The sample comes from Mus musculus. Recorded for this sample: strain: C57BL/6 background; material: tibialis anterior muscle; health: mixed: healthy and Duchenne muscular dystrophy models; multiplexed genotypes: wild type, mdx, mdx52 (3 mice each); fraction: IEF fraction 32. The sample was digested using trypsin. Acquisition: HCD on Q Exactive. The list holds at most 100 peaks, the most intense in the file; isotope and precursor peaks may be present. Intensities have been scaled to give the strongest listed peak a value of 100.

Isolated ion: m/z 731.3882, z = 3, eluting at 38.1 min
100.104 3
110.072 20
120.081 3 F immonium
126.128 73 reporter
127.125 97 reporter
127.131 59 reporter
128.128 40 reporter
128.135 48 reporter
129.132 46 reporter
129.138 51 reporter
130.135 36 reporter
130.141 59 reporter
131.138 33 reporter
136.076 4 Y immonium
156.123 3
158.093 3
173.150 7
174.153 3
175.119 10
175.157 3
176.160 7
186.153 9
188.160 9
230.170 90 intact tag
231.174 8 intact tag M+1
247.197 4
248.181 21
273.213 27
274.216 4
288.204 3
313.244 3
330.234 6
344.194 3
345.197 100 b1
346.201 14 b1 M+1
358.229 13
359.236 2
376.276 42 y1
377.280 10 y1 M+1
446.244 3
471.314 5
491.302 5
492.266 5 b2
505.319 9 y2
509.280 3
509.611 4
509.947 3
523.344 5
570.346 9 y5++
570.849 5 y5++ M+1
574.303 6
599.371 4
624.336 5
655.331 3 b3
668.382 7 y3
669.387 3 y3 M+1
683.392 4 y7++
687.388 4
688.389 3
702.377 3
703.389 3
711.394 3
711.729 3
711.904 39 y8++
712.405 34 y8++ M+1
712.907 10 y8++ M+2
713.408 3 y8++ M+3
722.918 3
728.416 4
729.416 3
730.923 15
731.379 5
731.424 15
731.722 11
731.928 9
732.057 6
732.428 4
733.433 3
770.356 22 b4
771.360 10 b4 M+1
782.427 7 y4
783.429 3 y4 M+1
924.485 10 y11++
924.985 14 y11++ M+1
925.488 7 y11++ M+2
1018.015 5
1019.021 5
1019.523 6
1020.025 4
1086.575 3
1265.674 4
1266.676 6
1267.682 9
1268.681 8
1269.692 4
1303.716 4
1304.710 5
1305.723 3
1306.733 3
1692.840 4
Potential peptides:
* [+229.1629]-N[+0.9840]FYDGPEK[+229.1629]NYEK[+229.1629] (99%)
Modified residues: a TMT 6/10/11-plex tag on the N-terminus, deamidation on N1, a TMT 6/10/11-plex tag on K8 and a TMT 6/10/11-plex tag on K12; Calculated monoisotopic mass: 2191.1406 Da; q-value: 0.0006; Source protein: NADH dehydrogenase [ubiquinone] 1 beta subcomplex subunit 5, mitochondrial (Ndufb5, Q9CQH3); Observed mass: 2191.143 Da